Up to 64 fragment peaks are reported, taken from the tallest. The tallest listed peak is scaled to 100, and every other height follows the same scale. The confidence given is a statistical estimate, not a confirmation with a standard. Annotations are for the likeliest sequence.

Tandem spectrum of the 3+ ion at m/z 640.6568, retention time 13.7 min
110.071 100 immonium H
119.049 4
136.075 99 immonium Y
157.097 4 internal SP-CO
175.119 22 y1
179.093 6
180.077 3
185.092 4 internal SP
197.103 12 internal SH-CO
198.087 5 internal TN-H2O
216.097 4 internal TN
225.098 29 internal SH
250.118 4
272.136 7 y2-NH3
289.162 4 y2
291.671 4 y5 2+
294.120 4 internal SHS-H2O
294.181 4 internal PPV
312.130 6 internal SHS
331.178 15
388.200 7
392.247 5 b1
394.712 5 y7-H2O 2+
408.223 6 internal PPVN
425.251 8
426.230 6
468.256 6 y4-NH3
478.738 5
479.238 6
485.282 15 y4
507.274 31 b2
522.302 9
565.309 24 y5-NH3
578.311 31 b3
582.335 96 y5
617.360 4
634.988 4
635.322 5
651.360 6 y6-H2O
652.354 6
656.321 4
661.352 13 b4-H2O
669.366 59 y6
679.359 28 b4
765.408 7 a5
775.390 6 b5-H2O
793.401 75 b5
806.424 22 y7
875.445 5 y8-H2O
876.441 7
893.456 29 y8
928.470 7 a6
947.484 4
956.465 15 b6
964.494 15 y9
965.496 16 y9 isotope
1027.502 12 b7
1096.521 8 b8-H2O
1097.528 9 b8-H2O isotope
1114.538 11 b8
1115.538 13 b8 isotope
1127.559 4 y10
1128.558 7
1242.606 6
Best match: [+304.2071]-SDATNYASHSPPVNR
Confidence in the match: 99%
Mods: a TMTpro tag on the N-terminus
Formula: C75[13C]7H127N23[15N]2O28
Monoisotopic mass: 1918.9458 Da
Intensity explained: 88%
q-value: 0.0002
Protein: AMSH-like protease (STAMBPL1, Q96FJ0)
Position in protein: 233-247

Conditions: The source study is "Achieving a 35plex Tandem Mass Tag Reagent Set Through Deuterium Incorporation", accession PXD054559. Source organism: Homo sapiens. Conditions of this sample: material: cells. Protein digestion was performed with trypsin. The fragments were produced by HCD.